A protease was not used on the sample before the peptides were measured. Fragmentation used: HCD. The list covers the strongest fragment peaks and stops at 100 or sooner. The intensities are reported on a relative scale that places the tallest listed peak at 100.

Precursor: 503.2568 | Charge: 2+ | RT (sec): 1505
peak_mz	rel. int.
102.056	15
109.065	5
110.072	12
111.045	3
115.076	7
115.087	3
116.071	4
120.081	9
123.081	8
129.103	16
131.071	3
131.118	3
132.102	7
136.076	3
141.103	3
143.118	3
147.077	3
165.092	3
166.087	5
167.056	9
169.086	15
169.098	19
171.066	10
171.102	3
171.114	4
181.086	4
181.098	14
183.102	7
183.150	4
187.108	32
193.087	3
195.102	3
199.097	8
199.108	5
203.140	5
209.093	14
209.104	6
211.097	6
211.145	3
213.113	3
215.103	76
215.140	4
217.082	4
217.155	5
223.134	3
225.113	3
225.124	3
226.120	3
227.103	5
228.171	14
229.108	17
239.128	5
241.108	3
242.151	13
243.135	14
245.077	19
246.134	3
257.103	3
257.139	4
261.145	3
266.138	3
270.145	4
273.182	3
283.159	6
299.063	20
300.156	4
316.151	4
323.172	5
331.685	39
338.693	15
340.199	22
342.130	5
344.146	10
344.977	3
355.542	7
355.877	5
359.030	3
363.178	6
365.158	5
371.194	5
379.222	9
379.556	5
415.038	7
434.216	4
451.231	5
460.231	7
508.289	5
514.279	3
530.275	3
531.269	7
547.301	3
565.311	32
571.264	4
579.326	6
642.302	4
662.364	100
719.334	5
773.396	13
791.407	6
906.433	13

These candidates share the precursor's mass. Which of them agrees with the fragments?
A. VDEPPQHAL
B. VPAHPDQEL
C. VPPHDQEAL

A, VDEPPQHAL. Matched fragment ions of the b and y series: 11 for A, 3 for B and 4 for C.

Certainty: 99%
Fragment assignments:
y1	132.102
y2	203.140
y3	340.199
y5	565.311
y5 2+	283.159
y6	662.364
y6 2+	331.685
y7	791.407
y8	906.433
b2	215.103
b3	344.146
y4-NH3	451.231
y4-NH3 2+	226.120
y6-NH3 2+	323.172
y7-H2O	773.396
a2	187.108
a3	316.151
internal EP-CO	199.108
internal EP-H2O	209.093
internal HA	209.104
internal DE-CO	217.082
internal EP	227.103
internal DE	245.077
internal DEP	342.130
internal PQH	363.178
internal PQHA	434.216
internal PPQH	460.231
internal PPQHA	531.269
imm E	102.056
imm H	110.072